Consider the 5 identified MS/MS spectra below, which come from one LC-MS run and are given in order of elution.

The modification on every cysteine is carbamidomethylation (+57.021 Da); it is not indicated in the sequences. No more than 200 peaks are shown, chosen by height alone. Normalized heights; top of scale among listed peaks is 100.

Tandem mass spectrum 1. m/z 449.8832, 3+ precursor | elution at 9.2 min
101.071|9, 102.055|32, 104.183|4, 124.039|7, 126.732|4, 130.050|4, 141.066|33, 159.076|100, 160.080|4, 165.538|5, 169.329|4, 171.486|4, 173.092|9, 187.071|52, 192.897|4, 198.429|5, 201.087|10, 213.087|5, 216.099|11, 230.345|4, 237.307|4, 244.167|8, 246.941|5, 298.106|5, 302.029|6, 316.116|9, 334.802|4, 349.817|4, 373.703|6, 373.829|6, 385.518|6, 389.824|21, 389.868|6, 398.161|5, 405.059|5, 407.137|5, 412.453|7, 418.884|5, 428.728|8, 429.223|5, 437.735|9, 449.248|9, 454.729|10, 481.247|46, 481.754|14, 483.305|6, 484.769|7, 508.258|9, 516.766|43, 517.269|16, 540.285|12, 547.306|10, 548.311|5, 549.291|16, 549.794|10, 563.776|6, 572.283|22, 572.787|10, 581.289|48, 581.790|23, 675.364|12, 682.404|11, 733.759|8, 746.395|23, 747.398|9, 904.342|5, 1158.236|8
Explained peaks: {"159.076": "a2+", "187.071": "b2+", "581.289": "y10++", "481.247": "y8++", "516.766": "y9++", "102.055": "imm. E", "746.395": "y6+", "581.790": "y10++ M+1", "572.283": "y10-H2O++", "549.291": "y10-CH4SO++", "517.269": "y9++ M+1", "675.364": "y5+", "682.404": "y6-CH4SO+", "216.099": "int. SQ", "572.787": "y10-H2O++ M+1", "547.306": "y4+", "201.087": "int. EA", "549.794": "y10-CH4SO++ M+1", "508.258": "y9-NH3++", "101.071": "imm. Q", "437.735": "y7++", "449.248": "y8-CH4SO++", "747.398": "y6+ M+1", "173.092": "int. EA-CO", "316.116": "b3+", "244.167": "y2+", "484.769": "y9-CH4SO++", "373.703": "y6++", "483.305": "y4-CH4SO+", "548.311": "y4+ M+1", "429.223": "y7-NH3++", "298.106": "b3-H2O+", "160.080": "a2+ M+1"}
Interpretation: GEEASQAQM[Oxidation]RPK
Est. probability: 99%
Bond coverage: 8 of 11
Order not shown by the fragments: G1-E2, M9-R10, P11-K12

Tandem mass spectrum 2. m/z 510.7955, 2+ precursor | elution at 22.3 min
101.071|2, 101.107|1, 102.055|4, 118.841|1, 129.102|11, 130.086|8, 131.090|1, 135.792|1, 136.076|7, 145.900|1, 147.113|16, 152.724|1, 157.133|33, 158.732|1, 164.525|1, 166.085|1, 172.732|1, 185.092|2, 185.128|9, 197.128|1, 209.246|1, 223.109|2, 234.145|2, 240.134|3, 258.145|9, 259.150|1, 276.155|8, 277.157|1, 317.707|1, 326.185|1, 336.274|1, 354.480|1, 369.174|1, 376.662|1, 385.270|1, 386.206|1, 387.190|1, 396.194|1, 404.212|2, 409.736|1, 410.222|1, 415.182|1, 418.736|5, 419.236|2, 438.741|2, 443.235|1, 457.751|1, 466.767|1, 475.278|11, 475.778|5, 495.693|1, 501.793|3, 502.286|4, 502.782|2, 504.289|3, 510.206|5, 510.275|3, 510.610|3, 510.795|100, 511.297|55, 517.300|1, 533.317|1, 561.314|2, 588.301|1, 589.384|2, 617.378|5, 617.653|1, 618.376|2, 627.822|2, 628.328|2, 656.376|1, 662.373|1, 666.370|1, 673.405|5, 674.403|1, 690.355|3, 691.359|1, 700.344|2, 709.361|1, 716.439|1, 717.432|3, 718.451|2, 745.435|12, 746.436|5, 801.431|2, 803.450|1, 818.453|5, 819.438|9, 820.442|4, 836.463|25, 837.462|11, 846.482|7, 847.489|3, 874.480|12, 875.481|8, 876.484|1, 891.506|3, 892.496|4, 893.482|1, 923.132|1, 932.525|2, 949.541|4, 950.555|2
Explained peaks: {"510.795": "precursor++", "511.297": "precursor++ M+1", "157.133": "a2+", "836.463": "y6+", "147.113": "y1+", "745.435": "b6+", "874.480": "b7+", "837.462": "y6+ M+1", "129.102": "y1-H2O+", "475.278": "y7++", "819.438": "y6-NH3+", "185.128": "b2+", "258.145": "y2-H2O+", "276.155": "y2+", "875.481": "b7+ M+1", "130.086": "y1-NH3+", "136.076": "imm. Y", "846.482": "a7+", "818.453": "y6-H2O+", "746.436": "b6+ M+1", "418.736": "y6++", "475.778": "y7++ M+1", "673.405": "y5+", "617.378": "b5+", "949.541": "y7+", "820.442": "y6-NH3+ M+1", "102.055": "imm. E", "502.286": "precursor-NH3++", "504.289": "b4+", "847.489": "a7+ M+1", "501.793": "precursor-H2O++", "561.314": "int. YRIQ", "101.071": "imm. Q", "932.525": "y7-NH3+", "419.236": "y6++ M+1", "589.384": "a5+", "404.212": "y3+", "618.376": "b5+ M+1", "656.376": "y5-NH3+", "466.767": "y7-NH3++", "259.150": "y2-H2O+ M+1", "517.300": "y4+", "409.736": "y6-H2O++", "674.403": "y5+ M+1", "876.484": "b7+ M+2", "386.206": "y3-H2O+", "277.157": "int. LY", "131.090": "y1-NH3+ M+1", "410.222": "y6-NH3++", "387.190": "y3-NH3+", "101.107": "imm. K"}
Interpretation: ALYRIQEK
Est. probability: 99%
Bond coverage: 7 of 7
Order not shown by the fragments: none

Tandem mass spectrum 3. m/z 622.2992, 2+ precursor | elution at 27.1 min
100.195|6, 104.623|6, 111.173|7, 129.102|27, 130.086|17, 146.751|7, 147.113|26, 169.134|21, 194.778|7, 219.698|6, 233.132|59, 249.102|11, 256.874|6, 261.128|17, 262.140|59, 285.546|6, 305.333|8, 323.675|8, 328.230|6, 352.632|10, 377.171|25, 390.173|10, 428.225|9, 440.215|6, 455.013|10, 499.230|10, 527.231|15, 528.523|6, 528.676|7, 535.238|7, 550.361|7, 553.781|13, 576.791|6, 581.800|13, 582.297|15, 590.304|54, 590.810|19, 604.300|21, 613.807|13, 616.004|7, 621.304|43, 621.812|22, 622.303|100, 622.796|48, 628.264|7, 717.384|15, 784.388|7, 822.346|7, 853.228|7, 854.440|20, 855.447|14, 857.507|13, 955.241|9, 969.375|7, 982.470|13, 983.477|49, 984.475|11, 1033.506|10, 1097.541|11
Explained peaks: {"622.303": "precursor++", "262.140": "y2+", "233.132": "a2+", "590.304": "precursor-CH4SO++", "983.477": "y8+", "129.102": "y1-H2O+", "147.113": "y1+", "377.171": "y3+", "604.300": "y5+", "854.440": "y7+", "590.810": "precursor-CH4SO++ M+1", "261.128": "b2+", "130.086": "y1-NH3+", "717.384": "y6+", "527.231": "b4+", "855.447": "y7+ M+1", "982.470": "b8+", "984.475": "y8+ M+1", "1033.506": "b9-CH4SO+", "390.173": "b3+"}
Interpretation: M[Oxidation]IEHLNLDDK
Est. probability: 90%
Bond coverage: 7 of 9
Order not shown by the fragments: M1-I2, N6-L7

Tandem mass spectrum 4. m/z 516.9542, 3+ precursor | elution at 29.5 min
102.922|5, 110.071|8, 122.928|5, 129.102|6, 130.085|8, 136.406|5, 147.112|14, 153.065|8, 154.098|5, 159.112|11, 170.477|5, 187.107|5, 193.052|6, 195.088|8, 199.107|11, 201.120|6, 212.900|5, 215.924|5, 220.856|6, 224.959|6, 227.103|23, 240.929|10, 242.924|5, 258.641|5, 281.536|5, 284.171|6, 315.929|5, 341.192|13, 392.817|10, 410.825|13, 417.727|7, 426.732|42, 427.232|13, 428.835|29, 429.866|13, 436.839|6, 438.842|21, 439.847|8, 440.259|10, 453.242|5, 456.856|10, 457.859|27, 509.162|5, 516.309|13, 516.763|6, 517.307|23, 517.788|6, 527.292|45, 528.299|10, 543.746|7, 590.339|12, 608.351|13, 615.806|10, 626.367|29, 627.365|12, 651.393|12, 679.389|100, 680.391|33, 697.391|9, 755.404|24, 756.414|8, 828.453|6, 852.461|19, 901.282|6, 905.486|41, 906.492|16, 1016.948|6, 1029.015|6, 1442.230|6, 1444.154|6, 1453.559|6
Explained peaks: {"679.389": "b7-H2O+", "527.292": "y5+", "426.732": "y8++", "905.486": "b9-H2O+", "680.391": "b7-H2O+ M+1", "626.367": "b6+", "755.404": "y7+", "227.103": "int. PE", "852.461": "y8+", "906.492": "b9-H2O+ M+1", "147.112": "y1+", "341.192": "y3+", "608.351": "b6-H2O+", "427.232": "y8++ M+1", "627.365": "b6+ M+1", "199.107": "int. PE-CO", "159.112": "int. VS-CO", "528.299": "y5+ M+1", "440.259": "b4+", "697.391": "b7+", "195.088": "int. GH", "130.085": "y1-NH3+", "110.071": "imm. H", "153.065": "b2-H2O+", "756.414": "y7+ M+1", "417.727": "y8-H2O++", "129.102": "y1-H2O+", "284.171": "y2+", "453.242": "b9-H2O++", "187.107": "int. VS"}
Interpretation: [Acetyl]-AGLRVSAPEVSVGHK
Est. probability: 99%
Bond coverage: 8 of 14
Order not shown by the fragments: A1-R4, V5-S6, E9-V10, S11-V12

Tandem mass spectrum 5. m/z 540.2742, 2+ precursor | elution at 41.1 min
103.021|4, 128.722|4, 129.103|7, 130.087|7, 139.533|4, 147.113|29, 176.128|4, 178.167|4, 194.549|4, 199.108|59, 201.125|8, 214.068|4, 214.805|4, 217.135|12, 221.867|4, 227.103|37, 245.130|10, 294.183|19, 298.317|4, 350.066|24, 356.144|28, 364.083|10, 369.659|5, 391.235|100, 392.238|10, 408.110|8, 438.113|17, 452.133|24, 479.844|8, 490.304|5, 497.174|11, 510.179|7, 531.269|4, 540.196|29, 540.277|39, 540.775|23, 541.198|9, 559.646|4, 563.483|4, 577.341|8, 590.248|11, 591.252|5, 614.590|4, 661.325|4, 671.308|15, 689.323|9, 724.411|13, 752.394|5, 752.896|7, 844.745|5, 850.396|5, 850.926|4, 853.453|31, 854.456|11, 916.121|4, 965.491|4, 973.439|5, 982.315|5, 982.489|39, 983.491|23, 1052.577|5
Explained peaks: {"391.235": "y3+", "199.108": "a2+", "540.277": "precursor++", "982.489": "y8+", "227.103": "b2+", "853.453": "y7+", "147.113": "y1+", "356.144": "b3+", "983.491": "y8+ M+1", "540.775": "precursor++ M+1", "294.183": "y2+", "671.308": "b6-H2O+", "724.411": "y6+", "217.135": "int. PF-CO", "590.248": "b5+", "854.456": "y7+ M+1", "392.238": "y3+ M+1", "245.130": "int. PF", "689.323": "b6+", "577.341": "y5+", "129.103": "y1-H2O+", "130.087": "y1-NH3+", "490.304": "y4+", "591.252": "b5+ M+1", "531.269": "precursor-H2O++", "661.325": "a6+"}
Interpretation: PEEFSVPFK
Est. probability: 99%
Bond coverage: 8 of 8
Order not shown by the fragments: none

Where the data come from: Organism of origin: Homo sapiens. The proteins underwent trypsin digestion. Fragmentation was carried out by HCD.